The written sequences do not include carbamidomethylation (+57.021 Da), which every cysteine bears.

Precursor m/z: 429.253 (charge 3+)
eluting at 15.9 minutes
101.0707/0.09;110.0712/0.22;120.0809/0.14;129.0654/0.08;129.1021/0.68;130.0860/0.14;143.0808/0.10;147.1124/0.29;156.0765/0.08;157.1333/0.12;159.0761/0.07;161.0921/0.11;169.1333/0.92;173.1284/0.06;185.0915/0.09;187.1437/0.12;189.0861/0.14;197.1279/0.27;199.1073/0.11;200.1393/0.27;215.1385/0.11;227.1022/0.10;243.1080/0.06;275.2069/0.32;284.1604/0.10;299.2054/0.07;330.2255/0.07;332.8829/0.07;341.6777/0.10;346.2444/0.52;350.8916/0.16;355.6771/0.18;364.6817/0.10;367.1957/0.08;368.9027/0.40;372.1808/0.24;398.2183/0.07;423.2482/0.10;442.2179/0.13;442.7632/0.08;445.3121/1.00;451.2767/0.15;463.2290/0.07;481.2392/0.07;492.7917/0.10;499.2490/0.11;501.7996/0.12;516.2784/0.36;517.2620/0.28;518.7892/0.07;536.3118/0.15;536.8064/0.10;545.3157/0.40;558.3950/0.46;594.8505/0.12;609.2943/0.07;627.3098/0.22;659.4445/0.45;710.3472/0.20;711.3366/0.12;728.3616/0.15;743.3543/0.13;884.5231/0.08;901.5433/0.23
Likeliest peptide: PVSTGGQTLVAKK, very high
Molecular formula: C56H100N16O18
Calculated monoisotopic mass: 1284.7402 Da
Backbone bonds with an ion: 11 of 12
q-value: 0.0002
Neutral mass: 1284.737 Da
Termini: one end was not made by the enzyme
Residues whose order the peaks leave open: none
Fragment annotation:
mz,ion
445.3121,y4
169.1333,a2
129.1021,y1-H2O
346.2444,y3
558.3950,y5
659.4445,y6
545.3157,y11^2
275.2069,y2
147.1124,y1
200.1393,internal AK
197.1279,b2
901.5433,y9
627.3098,b7
710.3472,b8-H2O
536.3118,y11-H2O^2
728.3616,b8
451.2767,y9^2
130.0860,y1-NH3
189.0861,internal ST
187.1437,internal TL-CO
501.7996,y10^2
594.8505,y12^2
161.0921,internal ST-CO
215.1385,internal TL
499.2490,b6
492.7917,y10-H2O^2
423.2482,p-H2O^3
536.8064,y11-NH3^2
284.1604,b3
101.0707,Q immonium
442.7632,y9-NH3^2
884.5231,y9-NH3
367.1957,b4-H2O
330.2255,y6^2
159.0761,internal TG
609.2943,b7-H2O
299.2054,internal VAK
481.2392,b6-H2O
243.1080,internal GGQ

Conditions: Instrument: Orbitrap Fusion ETD (fragmentation by HCD). No biological sample was used; the peptides were synthesised.